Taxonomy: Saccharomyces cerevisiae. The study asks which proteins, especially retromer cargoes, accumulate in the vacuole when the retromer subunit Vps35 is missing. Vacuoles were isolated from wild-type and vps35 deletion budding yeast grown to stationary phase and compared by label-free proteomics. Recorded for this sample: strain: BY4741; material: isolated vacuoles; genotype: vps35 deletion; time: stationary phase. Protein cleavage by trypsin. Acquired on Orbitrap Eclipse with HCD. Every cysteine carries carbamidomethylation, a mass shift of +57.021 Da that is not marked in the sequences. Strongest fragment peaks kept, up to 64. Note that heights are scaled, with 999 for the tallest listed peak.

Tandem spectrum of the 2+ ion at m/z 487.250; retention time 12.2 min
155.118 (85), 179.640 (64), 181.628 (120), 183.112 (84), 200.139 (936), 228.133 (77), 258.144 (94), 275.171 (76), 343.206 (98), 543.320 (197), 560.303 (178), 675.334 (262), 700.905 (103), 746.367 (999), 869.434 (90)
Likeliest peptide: NIADGVEQK [99%]
Chemical formula: C40H68N12O16; Monoisotopic mass: 972.4876 Da; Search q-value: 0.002; Protein match: Protein ZEO1 (ZEO1, Q08245); Position in protein: 61-69; Species: Saccharomyces cerevisiae; Peptide ends: one end was not made by the enzyme; Order not fixed by the main ion series: N1-I2, G5-E7, Q8-K9
Marked peaks: 746.367 y7, 200.139 a2, 675.334 y6, 560.303 y5, 258.144 y2-NH3, 228.133 b2, 275.171 y2